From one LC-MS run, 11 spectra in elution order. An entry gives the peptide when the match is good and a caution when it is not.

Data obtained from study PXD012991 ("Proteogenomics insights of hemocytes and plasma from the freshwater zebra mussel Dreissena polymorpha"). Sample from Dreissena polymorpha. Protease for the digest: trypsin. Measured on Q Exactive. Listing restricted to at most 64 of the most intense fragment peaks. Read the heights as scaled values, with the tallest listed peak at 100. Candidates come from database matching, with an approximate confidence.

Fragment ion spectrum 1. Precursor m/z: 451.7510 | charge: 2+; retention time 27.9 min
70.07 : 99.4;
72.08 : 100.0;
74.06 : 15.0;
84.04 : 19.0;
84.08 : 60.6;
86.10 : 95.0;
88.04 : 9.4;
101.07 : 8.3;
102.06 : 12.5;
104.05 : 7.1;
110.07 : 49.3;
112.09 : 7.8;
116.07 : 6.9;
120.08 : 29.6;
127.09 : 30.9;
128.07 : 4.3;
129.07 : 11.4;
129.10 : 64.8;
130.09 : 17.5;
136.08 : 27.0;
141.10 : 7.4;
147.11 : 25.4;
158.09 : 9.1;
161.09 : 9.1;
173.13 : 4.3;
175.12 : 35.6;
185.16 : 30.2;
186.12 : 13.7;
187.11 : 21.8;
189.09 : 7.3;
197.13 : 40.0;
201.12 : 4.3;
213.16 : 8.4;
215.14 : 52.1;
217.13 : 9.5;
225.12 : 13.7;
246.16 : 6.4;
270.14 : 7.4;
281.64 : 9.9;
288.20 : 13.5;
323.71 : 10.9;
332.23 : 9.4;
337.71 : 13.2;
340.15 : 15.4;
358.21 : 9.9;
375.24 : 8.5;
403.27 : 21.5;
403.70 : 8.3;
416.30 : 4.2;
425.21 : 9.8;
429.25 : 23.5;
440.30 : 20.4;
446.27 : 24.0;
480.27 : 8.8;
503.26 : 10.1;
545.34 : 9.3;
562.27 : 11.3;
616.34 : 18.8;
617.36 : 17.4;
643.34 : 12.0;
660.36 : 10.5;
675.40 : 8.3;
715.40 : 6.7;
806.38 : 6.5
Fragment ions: 72.08 [imm. V], 86.10 [imm. L/I], 129.10 [y1-H2O], 84.08 [imm. K-NH3], 215.14 [a2], 147.11 [y1], 446.27 [y4], 429.25 [y4-NH3], 84.04 [imm. E-H2O], 130.09 [y1-NH3], 340.15 [b3-H2O], 225.12 [b2-H2O], 102.06 [a1], 643.34 [y6-NH3], 660.36 [y6], 358.21 [y3-NH3], 88.04 [imm. D], 545.34 [y5], 375.24 [y3]
Possible sequences:
1. EIDVAGK[Carbamyl]K (90%)

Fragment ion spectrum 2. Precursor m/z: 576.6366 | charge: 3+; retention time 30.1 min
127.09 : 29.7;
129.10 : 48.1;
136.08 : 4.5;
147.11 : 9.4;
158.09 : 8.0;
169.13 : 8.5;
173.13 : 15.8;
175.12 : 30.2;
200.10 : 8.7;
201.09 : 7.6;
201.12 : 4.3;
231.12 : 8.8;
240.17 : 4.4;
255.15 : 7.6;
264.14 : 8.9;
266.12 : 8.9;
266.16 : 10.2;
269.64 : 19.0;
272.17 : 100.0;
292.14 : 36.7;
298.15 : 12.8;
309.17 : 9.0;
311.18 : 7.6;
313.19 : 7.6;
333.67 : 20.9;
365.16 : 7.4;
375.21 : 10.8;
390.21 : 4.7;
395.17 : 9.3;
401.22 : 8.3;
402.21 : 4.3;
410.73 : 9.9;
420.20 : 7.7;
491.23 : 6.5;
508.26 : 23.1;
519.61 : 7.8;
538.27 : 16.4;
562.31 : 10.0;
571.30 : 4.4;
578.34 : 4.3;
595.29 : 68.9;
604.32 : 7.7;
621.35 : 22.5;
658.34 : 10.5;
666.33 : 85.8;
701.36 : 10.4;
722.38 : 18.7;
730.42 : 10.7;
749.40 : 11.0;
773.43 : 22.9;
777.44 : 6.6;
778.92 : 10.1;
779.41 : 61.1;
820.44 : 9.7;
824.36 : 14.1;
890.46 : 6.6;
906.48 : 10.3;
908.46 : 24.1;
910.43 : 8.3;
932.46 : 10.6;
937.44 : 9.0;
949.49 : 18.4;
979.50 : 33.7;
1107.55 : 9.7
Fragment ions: 272.17 [y2], 666.33 [y6], 595.29 [y5], 779.41 [y7], 292.14 [b2-NH3], 979.50 [y9], 175.12 [y1], 908.46 [y8], 508.26 [b4], 621.35 [b5], 333.67 [y6 2+], 269.64 [y4 2+], 949.49 [b8], 538.27 [y4], 298.15 [y5 2+], 749.40 [b6], 375.21 [b6 2+], 932.46 [b8-NH3], 701.36 [y13-H2O 2+], 410.73 [b7 2+], 1107.55 [y10], 820.44 [b7], 395.17 [internal AGHE], 309.17 [b2], 266.12 [internal HQ], 200.10 [internal QA], 401.22 [y3], 158.09 [y1-NH3], 604.32 [b5-NH3], 420.20 [b3-NH3], 313.19 [internal QAL], 201.09 [internal AE], 311.18 [b5 2+], 255.15 [y2-NH3], 491.23 [b4-NH3], 390.21 [y7 2+], 402.21 [b7-NH3 2+]
Possible sequences:
1. [Carbamyl]-KHQALQAELAGHEPR (65%)
2. K[Carbamyl]HQALQAELAGHEPR (20%)
Same sequence; the site is what is uncertain.

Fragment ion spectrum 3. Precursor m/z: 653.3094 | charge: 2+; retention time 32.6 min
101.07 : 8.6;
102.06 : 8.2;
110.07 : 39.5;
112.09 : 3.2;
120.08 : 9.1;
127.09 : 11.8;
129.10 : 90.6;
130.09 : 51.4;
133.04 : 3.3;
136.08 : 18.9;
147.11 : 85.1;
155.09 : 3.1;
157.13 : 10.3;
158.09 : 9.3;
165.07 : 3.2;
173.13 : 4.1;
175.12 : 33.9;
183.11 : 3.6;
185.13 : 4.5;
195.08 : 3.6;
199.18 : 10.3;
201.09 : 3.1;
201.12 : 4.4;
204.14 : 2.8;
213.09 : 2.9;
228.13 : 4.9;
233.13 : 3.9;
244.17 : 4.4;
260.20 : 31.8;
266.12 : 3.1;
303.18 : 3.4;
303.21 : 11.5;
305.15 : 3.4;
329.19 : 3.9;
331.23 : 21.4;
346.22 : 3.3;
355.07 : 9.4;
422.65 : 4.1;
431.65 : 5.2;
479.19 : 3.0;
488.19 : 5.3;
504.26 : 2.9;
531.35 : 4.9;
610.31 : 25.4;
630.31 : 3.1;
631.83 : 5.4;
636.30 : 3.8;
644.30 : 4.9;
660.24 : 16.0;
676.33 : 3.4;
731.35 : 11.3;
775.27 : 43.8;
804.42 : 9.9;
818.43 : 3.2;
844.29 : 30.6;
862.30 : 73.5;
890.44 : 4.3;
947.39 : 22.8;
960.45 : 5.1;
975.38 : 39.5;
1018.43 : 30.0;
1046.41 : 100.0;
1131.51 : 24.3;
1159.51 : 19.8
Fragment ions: 1046.41 [b9], 129.10 [y1-H2O], 147.11 [y1], 862.30 [b7], 130.09 [y1-NH3], 775.27 [b6], 975.38 [b8], 260.20 [y2], 844.29 [b7-H2O], 1018.43 [a9], 1131.51 [a10], 947.39 [a8], 331.23 [y3], 1159.51 [b10], 660.24 [b5], 157.13 [internal IA-CO], 102.06 [imm. E], 488.19 [b3], 431.65 [b7 2+], 644.30 [p-H2O 2+], 531.35 [y5], 185.13 [internal IA], 201.12 [internal SI], 422.65 [b7-H2O 2+], 173.13 [internal SI-CO], 183.11 [internal SI-H2O], 133.04 [imm. C(cam)], 112.09 [imm. R-NH3], 818.43 [y8], 479.19 [b8-H2O 2+]
Possible sequences:
1. [Acetyl]-RC[Carbamidomethyl]EGDDSIAIK (80%)

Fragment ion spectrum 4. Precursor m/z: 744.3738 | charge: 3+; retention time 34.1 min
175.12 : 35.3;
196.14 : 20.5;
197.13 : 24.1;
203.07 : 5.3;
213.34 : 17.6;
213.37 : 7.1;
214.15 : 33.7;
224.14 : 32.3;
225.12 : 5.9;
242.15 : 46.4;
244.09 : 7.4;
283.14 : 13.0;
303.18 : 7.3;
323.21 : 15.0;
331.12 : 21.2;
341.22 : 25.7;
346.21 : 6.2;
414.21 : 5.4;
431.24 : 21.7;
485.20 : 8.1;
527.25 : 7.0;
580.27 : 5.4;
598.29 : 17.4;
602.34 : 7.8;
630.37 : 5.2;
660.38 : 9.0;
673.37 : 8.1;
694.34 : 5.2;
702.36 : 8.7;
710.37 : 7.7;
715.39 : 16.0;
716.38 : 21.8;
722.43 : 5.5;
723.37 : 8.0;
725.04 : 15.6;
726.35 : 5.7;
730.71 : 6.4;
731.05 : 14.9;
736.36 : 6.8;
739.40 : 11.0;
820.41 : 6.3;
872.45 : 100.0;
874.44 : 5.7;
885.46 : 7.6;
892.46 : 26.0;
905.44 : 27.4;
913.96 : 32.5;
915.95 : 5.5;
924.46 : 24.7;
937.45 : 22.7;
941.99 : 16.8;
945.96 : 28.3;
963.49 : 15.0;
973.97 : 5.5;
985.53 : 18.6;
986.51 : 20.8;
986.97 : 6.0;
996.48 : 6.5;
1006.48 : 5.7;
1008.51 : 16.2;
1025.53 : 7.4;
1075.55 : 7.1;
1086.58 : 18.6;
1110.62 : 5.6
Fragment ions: 242.15 [b2], 175.12 [y1], 214.15 [a2], 913.96 [y16-CH4SO 2+], 224.14 [b2-H2O], 945.96 [y16 2+], 341.22 [b3], 937.45 [y16-NH3 2+], 431.24 [y3], 1008.51 [b9-NH3], 323.21 [b3-H2O], 673.37 [y5], 602.34 [y4], 885.46 [y7-CH4SO], 1025.53 [b9], 303.18 [y2], 820.41 [y6], 986.97 [y17-NH3 2+], 225.12 [b2-NH3], 1006.48 [y8], 722.43 [b6], 414.21 [y3-NH3]
Possible sequences:
1. QLVPQRDSTLSGEM[Oxidation]AK[Carbamyl]QQR (90%)

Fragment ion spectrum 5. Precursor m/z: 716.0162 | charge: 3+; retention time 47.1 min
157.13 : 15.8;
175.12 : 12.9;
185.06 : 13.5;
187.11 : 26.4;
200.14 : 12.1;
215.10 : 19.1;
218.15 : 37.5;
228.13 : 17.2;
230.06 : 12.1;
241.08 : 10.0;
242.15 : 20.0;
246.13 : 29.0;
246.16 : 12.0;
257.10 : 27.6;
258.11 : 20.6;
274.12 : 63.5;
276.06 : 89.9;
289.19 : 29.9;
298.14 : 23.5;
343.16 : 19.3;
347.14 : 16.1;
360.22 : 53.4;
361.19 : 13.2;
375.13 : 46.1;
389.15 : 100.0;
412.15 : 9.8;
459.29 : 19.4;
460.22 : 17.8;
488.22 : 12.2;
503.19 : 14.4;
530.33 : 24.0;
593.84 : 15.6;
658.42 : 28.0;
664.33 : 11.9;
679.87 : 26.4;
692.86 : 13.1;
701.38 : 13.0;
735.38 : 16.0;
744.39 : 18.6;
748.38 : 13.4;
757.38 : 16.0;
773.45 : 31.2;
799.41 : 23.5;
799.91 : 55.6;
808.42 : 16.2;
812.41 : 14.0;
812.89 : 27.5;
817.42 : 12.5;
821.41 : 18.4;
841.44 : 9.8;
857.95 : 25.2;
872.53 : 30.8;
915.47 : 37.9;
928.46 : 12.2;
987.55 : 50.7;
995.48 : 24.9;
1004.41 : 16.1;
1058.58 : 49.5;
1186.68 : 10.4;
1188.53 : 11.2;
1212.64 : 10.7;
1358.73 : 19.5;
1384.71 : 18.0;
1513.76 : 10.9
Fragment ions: none made
Possible sequences: not identified

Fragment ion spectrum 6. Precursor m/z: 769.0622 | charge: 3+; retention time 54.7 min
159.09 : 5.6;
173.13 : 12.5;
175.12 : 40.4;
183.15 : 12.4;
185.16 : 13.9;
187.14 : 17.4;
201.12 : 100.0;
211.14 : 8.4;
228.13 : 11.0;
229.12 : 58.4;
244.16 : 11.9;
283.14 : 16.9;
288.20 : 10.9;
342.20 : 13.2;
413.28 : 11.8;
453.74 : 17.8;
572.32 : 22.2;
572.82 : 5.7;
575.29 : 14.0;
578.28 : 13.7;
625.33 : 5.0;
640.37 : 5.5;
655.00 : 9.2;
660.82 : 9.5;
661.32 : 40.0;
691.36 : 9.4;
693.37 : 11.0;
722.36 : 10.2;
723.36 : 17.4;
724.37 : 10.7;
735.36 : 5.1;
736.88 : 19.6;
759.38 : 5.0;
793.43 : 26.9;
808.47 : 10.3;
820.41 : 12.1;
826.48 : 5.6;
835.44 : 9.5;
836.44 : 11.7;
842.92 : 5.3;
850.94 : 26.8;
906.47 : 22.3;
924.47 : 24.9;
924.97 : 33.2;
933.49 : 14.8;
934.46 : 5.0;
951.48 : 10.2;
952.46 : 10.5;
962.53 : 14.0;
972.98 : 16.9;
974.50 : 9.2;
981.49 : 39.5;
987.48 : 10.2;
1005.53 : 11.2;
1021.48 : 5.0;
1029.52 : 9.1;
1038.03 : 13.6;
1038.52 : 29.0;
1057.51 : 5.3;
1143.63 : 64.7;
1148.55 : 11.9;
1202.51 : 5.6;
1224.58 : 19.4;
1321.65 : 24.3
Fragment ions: 201.12 [a2], 229.12 [b2], 175.12 [y1], 981.49 [y18 2+], 924.97 [y17 2+ isotope], 793.43 [y15 2+], 850.94 [y16 2+], 924.47 [y17 2+], 906.47 [y9], 736.88 [y14 2+], 453.74 [y9 2+], 972.98 [y18-NH3 2+], 1038.03 [y19 2+], 342.20 [b3], 228.13 [internal LN], 693.37 [y13 2+], 1029.52 [y19-NH3 2+]
Possible sequences:
1. DLLNFDISHKVDSSSGSIGRR picked at isotope +2 (98%)

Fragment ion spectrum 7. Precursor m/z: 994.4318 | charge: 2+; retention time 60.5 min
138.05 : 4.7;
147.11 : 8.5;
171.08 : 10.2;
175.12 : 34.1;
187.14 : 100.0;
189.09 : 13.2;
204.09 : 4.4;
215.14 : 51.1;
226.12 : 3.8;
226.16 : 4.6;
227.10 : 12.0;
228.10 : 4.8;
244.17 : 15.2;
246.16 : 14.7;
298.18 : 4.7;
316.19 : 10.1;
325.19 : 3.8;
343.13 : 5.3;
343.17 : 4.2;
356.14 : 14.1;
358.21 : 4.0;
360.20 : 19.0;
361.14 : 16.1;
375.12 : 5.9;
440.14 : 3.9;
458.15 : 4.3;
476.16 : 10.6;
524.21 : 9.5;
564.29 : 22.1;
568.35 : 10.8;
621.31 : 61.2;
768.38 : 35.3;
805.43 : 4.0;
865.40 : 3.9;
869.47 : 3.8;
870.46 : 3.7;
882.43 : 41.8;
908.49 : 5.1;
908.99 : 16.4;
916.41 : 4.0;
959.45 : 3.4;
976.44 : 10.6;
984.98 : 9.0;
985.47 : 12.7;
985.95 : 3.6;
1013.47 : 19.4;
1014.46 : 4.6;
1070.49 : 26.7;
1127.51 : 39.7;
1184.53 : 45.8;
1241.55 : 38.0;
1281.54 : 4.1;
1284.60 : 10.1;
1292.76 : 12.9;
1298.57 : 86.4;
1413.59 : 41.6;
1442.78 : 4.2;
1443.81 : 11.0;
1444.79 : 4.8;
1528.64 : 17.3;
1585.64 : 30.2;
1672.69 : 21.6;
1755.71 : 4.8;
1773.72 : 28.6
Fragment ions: 187.14 [a2], 1298.57 [y13], 621.31 [y6], 215.14 [b2], 1184.53 [y11], 882.43 [y8], 1413.59 [y14], 1127.51 [y10], 1241.55 [y12], 768.38 [y7], 175.12 [y1], 1585.64 [y16], 1773.72 [y18], 1070.49 [y9], 564.29 [y5], 1672.69 [y17], 360.20 [y3], 1528.64 [y15], 361.14 [internal TSGD], 246.16 [y2], 189.09 [internal TS], 171.08 [internal TS-H2O], 316.19 [b3], 375.12 [internal SGDD], 1755.71 [y18-H2O], 298.18 [b3-H2O], 343.17 [y3-NH3], 1281.54 [y13-NH3], 865.40 [y8-NH3]
Possible sequences:
1. TITSGDDGGGGM[Carbamidomethyl]NFGGFNAR (45%)
2. TITSGDD[Carbamidomethyl]GGGGMNFGGFNAR (15%)
Same sequence; the site is what is uncertain.

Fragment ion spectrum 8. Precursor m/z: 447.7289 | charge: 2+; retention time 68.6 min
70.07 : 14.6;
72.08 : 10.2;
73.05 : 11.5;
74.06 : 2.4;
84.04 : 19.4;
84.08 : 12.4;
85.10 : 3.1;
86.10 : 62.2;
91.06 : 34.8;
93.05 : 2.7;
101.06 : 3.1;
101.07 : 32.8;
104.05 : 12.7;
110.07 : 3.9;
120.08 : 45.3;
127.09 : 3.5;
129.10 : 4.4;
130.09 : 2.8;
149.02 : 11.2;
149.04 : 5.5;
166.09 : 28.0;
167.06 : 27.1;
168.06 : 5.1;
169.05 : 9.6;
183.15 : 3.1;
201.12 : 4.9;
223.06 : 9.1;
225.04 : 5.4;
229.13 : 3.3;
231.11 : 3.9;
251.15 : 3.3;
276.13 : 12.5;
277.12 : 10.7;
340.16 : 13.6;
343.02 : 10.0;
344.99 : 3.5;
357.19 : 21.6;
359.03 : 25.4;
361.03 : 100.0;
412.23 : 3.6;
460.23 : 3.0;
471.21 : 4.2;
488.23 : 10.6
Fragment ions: 86.10 [imm. L/I], 120.08 [imm. F], 101.07 [imm. Q], 166.09 [y1], 357.19 [b3], 84.04 [imm. Q-NH3], 340.16 [b3-NH3], 104.05 [imm. M], 276.13 [y2-H2O], 277.12 [y2-NH3], 488.23 [b4], 471.21 [b4-NH3], 229.13 [b2], 460.23 [a4]
Possible sequences:
1. K[Carbamyl]GQMIQF (85%)

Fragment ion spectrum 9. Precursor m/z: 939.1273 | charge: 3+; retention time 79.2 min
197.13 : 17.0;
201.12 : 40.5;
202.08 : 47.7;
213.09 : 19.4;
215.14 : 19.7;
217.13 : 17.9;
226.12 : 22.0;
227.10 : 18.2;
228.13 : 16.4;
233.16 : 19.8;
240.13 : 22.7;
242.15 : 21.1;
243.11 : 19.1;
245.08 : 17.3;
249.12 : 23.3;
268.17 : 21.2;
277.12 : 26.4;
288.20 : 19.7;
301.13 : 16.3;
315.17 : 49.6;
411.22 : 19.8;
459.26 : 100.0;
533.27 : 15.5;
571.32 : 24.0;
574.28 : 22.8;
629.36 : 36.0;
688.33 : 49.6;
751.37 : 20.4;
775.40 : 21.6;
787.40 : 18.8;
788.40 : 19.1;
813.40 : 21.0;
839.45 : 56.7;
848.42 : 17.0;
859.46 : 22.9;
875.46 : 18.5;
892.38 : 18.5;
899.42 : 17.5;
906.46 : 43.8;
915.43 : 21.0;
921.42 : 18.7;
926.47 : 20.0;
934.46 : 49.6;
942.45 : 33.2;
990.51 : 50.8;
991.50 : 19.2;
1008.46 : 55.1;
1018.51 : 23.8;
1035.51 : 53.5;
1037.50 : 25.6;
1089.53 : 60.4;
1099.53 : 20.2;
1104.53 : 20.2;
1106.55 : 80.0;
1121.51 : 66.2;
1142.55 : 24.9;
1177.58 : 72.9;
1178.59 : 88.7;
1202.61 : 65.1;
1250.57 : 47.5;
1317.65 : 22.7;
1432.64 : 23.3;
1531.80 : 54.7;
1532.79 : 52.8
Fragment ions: 1178.59 [y10 isotope], 1106.55 [b9], 1177.58 [y10], 1089.53 [b9-NH3], 1035.51 [y8], 934.46 [y7], 688.33 [y5], 574.28 [y4], 240.13 [b2-NH3], 242.15 [internal VAA], 411.22 [y3], 788.40 [y6 isotope], 787.40 [y6], 228.13 [internal GVA]
Possible sequences:
1. QKNQAFLEFEDEGVAATFVNYYTK picked at isotope +3 (75%)
2. QKN[Deamidated]QAFLEFEDEGVAATFVNYYTK picked at isotope +2 (10%)
Deamidation and a 13C precursor both add about 1 Da.

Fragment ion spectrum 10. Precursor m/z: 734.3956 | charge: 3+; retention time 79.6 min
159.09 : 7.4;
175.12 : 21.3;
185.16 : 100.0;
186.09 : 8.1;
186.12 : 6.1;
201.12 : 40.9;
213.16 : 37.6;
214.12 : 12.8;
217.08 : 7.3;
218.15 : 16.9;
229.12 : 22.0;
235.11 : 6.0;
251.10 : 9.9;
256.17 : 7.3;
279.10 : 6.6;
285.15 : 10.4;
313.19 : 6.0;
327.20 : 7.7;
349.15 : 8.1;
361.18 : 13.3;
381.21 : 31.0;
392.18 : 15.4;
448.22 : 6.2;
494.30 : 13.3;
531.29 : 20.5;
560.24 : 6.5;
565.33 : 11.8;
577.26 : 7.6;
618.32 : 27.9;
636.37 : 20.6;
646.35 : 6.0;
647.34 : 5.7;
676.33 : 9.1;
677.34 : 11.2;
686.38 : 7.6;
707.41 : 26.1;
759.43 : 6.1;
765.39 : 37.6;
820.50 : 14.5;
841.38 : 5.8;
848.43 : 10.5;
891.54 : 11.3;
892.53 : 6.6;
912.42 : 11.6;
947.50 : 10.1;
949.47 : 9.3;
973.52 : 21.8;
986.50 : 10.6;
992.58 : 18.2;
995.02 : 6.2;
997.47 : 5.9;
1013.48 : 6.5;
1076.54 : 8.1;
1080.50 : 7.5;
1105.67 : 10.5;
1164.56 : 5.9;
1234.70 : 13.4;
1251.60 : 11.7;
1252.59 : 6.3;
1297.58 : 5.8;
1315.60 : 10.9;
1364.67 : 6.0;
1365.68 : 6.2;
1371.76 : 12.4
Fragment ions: 185.16 [a2], 201.12 [y2-NH3], 213.16 [b2], 381.21 [y3], 707.41 [y7], 636.37 [y6], 992.58 [y10], 218.15 [y2], 820.50 [y8], 1234.70 [y12], 494.30 [y4], 214.12 [internal AAA], 1371.76 [y13], 565.33 [y5], 891.54 [y9], 986.50 [y18-NH3 2+], 1105.67 [y11], 949.47 [b8-H2O], 327.20 [internal ALAA], 686.38 [y13 2+], 217.08 [internal SE], 256.17 [internal ALA], 995.02 [y18 2+], 1365.68 [b12-NH3 isotope], 235.11 [internal YA], 1364.67 [b12-NH3]
Possible sequences:
1. VLSETEK[Carbamyl]HELTALAAALYAK (85%)
2. [Carbamyl]-VLSETEKHELTALAAALYAK (5%)
Same sequence; the site is what is uncertain.

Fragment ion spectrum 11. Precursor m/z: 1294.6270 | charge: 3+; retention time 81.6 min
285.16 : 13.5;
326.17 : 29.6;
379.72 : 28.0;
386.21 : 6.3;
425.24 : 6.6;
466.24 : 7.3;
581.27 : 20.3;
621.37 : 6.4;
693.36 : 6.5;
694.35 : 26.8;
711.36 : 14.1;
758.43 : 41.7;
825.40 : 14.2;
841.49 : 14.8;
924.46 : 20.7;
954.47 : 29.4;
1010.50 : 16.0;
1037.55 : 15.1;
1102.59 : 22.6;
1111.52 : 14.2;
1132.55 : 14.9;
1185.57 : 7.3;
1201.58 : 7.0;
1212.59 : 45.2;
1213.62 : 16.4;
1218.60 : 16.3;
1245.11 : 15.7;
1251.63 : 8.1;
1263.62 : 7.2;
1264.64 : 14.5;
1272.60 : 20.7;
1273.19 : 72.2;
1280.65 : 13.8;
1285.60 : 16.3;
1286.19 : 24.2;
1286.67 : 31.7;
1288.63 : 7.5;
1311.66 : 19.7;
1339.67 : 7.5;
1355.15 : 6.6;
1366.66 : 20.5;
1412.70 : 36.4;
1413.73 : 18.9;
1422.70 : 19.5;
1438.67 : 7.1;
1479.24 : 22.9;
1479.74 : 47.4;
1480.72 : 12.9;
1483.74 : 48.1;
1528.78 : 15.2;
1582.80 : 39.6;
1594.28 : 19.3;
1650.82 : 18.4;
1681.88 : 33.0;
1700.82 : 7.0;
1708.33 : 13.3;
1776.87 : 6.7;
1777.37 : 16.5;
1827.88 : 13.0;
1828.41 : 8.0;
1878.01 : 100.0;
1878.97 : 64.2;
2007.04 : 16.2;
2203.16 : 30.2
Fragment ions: 1479.74 [y26 2+ isotope], 758.43 [y7], 326.17 [internal EVP], 954.47 [y17 2+], 379.72 [y7 2+], 694.35 [b6], 1479.24 [y26 2+], 924.46 [b8], 581.27 [b5], 1422.70 [y25 2+], 1594.28 [y28 2+], 1650.82 [y29 2+], 1777.37 [y31 2+ isotope], 1218.60 [y32 3+], 1528.78 [y27 2+], 1037.55 [b9], 1132.55 [y20 2+], 825.40 [b7], 1708.33 [y30 2+], 1480.72 [b13], 1288.63 [p-NH3 3+], 466.24 [b4], 1776.87 [y31 2+]
Possible sequences:
1. NITHDLMVLLNESHQEVPSWLESTAYDARPTASR picked at isotope +1 (90%)